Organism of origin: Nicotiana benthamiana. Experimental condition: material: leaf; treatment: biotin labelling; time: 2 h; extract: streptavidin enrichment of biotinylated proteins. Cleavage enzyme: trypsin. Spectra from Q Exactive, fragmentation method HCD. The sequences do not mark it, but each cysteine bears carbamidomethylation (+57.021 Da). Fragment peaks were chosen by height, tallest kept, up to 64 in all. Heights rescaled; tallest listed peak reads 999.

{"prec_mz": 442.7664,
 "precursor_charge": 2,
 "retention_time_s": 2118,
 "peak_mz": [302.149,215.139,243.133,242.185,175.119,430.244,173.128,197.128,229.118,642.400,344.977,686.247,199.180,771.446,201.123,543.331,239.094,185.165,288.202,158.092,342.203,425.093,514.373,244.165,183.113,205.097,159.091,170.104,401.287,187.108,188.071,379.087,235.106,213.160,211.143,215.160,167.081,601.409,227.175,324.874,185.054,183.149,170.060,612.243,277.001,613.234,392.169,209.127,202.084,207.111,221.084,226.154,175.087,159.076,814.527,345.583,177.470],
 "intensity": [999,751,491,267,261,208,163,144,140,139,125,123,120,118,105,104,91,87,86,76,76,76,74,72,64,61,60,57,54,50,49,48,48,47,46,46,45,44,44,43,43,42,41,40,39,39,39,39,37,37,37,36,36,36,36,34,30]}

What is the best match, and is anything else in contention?
LEVLKPW
Match confidence: almost certain

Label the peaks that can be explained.
immonium W at 159.091, int(VL-CO) at 185.165, int(EV-CO) at 201.123, y1 at 205.097, int(VL) at 213.160, a2 at 215.139, int(KP) at 226.154, int(EV) at 229.118, int(LK) at 242.185, b2 at 243.133, y2 at 302.149, b3 at 342.203, y3 at 430.244, y4 at 543.331, y5 at 642.400, y6 at 771.446

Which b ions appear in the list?
b2 and b3.

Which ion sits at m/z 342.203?
m/z 342.203 is b3: the first 3 residues (LEV), charge 1+.

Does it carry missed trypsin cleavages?
No missed sites.